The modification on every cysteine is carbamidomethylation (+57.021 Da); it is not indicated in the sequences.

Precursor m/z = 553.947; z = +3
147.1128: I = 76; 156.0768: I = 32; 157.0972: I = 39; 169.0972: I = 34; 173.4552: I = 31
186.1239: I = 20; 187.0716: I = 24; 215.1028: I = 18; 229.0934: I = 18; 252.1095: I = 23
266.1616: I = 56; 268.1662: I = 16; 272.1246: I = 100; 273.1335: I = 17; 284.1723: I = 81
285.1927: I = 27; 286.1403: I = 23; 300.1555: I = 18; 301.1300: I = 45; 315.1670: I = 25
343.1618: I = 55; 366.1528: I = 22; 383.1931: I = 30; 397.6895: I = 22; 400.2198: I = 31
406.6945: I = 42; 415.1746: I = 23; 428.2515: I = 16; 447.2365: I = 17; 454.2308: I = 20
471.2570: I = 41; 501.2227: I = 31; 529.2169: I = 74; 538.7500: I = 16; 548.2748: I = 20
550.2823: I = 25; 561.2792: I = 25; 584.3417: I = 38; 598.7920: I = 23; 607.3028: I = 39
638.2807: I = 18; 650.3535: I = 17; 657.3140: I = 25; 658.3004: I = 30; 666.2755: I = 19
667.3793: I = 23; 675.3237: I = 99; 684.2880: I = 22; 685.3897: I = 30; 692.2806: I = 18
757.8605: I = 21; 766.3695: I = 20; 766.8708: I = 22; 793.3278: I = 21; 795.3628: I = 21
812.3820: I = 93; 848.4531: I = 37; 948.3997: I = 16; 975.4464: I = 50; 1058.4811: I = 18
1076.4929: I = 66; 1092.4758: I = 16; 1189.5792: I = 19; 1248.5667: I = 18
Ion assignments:
y(1) 147.1128
y(2) 284.1723
y(3) 447.2365
y(4) 561.2792
y(5) 675.3237
y(6) 812.3820
y(6)^2 406.6945
y(7) 975.4464
y(8) 1076.4929
y(8)^2 538.7500
y(9) 1189.5792
y(13)^2 766.3695
b(2) 186.1239
b(3) 285.1927
b(4) 400.2198
b(5) 471.2570
b(6) 584.3417
b(7) 685.3897
b(8) 848.4531
b(10)^2 550.2823
b(11)^2 607.3028
y(2)-H2O 266.1616
y(5)-NH3 658.3004
y(6)-NH3 795.3628
y(8)-H2O 1058.4811
y(13)-NH3^2 757.8605
b(2)-NH3 169.0972
b(3)-NH3 268.1662
b(4)-NH3 383.1931
b(5)-NH3 454.2308
b(7)-H2O 667.3793
b(11)-NH3^2 598.7920
precursor-NH3^3 548.2748
int GV 157.0972
int DA 187.0716
int VD 215.1028
int NN 229.0934
int HN 252.1095
int GVD 272.1246
int YH-CO 273.1335
int VDA 286.1403
int DAL 300.1555
int YH 301.1300
int GVDA 343.1618
int HNN 366.1528
int YHN 415.1746
int YHNN 529.2169
y(13)^2+i 766.8708
Likeliest peptide: KGVDALTYHNNYHK
Confidence in the match: secure, 99%
Modifications: none
Elemental formula: C74H110N22O22
Calculated monoisotopic mass: 1658.8165 Da
Bonds covered: 13 of 13
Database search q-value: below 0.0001
Source protein: Transcriptional regulator, MarR family (HMPREF0397_0330, D5RAU5)
Protein positions: 99-112
Taxon: Fusobacterium nucleatum
Observed mass: 1658.819 Da
Residues whose order the peaks leave open: none

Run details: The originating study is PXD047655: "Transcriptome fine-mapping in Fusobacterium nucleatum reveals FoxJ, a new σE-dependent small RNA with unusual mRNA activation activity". The specimen is from Fusobacterium nucleatum subsp. nucleatum ATCC 23726. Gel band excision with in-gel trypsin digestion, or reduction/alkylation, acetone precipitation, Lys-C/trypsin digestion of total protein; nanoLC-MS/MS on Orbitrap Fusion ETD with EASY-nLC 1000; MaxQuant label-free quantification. Recorded for this sample: strain: ATCC 23726; material: cells; genome: NZ_CP028109.1. The enzyme used for digestion was trypsin. Instrument = Orbitrap Fusion; fragmentation = HCD.